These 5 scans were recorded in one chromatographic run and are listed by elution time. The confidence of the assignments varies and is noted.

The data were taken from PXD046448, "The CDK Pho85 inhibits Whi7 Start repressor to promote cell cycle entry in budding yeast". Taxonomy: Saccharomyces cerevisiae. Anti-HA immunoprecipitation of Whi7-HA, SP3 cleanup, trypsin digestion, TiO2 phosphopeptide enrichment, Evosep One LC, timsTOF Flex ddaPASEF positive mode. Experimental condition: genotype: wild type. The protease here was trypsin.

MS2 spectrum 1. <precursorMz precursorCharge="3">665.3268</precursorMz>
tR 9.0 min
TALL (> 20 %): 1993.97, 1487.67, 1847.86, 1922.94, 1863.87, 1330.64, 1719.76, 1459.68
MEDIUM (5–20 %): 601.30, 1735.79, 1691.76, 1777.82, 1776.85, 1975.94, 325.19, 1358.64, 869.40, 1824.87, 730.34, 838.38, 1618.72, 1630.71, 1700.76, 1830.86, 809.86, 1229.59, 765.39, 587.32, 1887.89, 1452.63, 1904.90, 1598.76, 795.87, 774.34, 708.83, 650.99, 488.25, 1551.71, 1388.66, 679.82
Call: not identified

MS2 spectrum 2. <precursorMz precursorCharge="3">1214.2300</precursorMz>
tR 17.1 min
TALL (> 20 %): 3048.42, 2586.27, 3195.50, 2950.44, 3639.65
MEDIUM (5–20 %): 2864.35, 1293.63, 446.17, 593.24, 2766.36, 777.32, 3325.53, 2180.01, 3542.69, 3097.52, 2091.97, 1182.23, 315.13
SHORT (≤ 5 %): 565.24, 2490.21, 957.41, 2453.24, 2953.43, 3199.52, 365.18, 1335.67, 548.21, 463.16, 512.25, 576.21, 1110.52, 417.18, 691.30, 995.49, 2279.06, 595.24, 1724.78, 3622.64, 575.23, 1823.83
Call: NAEMFPSPT[Phospho]PPLVSPTAVIEEENDDSVREFSR, probability 75%; else NAEMFPS[Phospho]PTPPLVSPTAVIEEENDDSVREFSR, probability 10%
Positional isomers that this scan does not fully resolve.
Ions assigned, assuming the first: 3048.42 (y27), 2586.27 (y23), 3195.50 (y28), 2950.44 (y27-H3PO4), 2864.35 (y25), 1293.63 (y23^2+), 446.17 (b4), 593.24 (b5), 2766.36 (y25-H3PO4), 777.32 (b7), 2180.01 (y19), 3097.52 (y28-H3PO4), 315.13 (b3), 565.24 (a5), 957.41 (b9-H3PO4), 463.16 (internal PSPT[Phospho]), 576.21 (b5-NH3), 1110.52 (y9), 995.49 (y8), 2279.06 (y20), 1724.78 (y14), 575.23 (b5-H2O), 1823.83 (y15)

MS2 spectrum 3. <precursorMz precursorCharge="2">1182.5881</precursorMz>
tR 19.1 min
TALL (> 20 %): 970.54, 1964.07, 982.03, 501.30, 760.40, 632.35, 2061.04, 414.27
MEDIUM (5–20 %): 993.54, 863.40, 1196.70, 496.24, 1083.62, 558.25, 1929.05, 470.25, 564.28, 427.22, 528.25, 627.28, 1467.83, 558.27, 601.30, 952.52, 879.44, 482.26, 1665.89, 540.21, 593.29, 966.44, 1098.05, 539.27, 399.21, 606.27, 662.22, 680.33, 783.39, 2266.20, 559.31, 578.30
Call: TAMPSLES[Phospho]PSSLLPIQMSPLGK, probability 90%
Ions assigned: 970.54 (y9), 982.03 (y19-H3PO4^2+), 501.30 (y5), 760.40 (y7), 632.35 (y6), 2061.04 (y19), 414.27 (y4), 1196.70 (y11), 1083.62 (y10), 427.22 (internal PSLE), 1467.83 (y14), 601.30 (b6), 952.52 (y9-H2O), 1665.89 (y16-H3PO4)

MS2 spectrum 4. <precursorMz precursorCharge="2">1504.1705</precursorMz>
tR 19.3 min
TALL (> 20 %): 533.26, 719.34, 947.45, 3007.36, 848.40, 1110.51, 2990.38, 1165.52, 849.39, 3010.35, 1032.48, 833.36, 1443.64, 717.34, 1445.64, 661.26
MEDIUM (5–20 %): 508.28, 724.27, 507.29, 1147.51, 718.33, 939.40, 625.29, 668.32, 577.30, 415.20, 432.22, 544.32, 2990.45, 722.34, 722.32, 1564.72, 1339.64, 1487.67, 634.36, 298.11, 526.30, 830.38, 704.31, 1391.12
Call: QVTLTC[Carbamidomethyl]M[Oxidation]VTDFMPEDIYVEWTNNGK, probability 90%
Ions assigned: 533.26 (y5), 719.34 (y6), 947.45 (y8), 3007.36 (p), 848.40 (y7), 1110.51 (y9), 1165.52 (b10), 1032.48 (b9-H2O), 833.36 (b7-NH3), 1443.64 (b12), 1147.51 (b10-H2O), 432.22 (y4), 1564.72 (y13), 830.38 (y7-H2O)

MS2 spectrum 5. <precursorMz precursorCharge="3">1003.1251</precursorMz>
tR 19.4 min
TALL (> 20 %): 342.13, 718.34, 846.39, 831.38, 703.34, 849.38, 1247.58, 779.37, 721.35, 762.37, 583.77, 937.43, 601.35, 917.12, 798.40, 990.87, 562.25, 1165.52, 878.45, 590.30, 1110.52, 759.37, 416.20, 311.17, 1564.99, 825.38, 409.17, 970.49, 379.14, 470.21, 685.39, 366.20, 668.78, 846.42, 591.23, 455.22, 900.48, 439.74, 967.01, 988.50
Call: QVTLTC[Carbamidomethyl]M[Oxidation]VTDFMPEDIYVEWTNNGK, probability 35%; else QVTLTC[Carbamidomethyl]MVTDFM[Oxidation]PEDIYVEWTNNGK, probability 25%
Positional isomers that this scan does not fully resolve.
Ions assigned, assuming the first: 831.38 (y7-NH3), 703.34 (b6), 1165.52 (b10), 1110.52 (y9), 311.17 (b3-H2O)